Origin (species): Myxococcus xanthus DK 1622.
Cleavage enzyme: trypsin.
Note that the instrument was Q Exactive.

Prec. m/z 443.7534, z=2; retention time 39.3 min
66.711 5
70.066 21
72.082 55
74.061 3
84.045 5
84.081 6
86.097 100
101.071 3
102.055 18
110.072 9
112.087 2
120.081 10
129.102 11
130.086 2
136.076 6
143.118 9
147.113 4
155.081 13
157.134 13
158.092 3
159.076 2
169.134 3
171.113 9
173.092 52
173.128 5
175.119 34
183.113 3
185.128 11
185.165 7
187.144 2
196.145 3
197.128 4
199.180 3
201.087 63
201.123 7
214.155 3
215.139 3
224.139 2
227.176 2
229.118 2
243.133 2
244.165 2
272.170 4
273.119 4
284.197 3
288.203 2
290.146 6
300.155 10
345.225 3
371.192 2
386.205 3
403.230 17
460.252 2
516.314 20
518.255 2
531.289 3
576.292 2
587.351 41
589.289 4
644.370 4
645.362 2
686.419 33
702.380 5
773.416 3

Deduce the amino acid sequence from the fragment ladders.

With a charge of 2+, the precursor at m/z 443.7534 amounts to 885.492 Da as a neutral molecule.

The y-ion series, read from the C-terminus, with a start of 19.018 (water plus a proton):
y1 175.119: +156.101 = R
y2 290.146: +115.027 = D
y3 403.230: +113.084 = L/I
y4 516.314: +113.084 = L/I
y5 587.351: +71.037 = A
y6 686.419: +99.068 = V
How far from the last y ion to MH+? 200.08 = maybe A + E; order not shown

b-ion ladder, read starting at the N-terminus, from a single proton (1.007):
b2 201.087: +200.080 = maybe A + E; order not shown
b3 300.155: +99.068 = V
b4 371.192: +71.037 = A

What the steps support is (200.080 Da)VALLDR; they leave the rest open. Any L could be I.

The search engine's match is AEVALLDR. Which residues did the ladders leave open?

- AE: calculated 200.080, observed 200.080
Total: 885.492 Da calculated, 885.492 Da from the precursor.

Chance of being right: 0.99
Annotation: {"175.119": "y1", "290.146": "y2", "403.230": "y3", "516.314": "y4", "587.351": "y5", "686.419": "y6", "201.087": "b2", "300.155": "b3", "371.192": "b4", "158.092": "y1-NH3", "273.119": "y2-NH3", "386.205": "y3-NH3", "173.092": "a2", "143.118": "VA-CO internal", "157.134": "AL-CO internal", "171.113": "VA internal", "185.128": "AL internal", "199.180": "LL-CO internal", "201.123": "EV-CO internal", "227.176": "LL internal", "229.118": "EV internal", "284.197": "VAL internal", "72.082": "Imm-V", "84.045": "Imm-E-H2O", "86.097": "Imm-L/I", "102.055": "Imm-E", "112.087": "Imm-R-NH3"}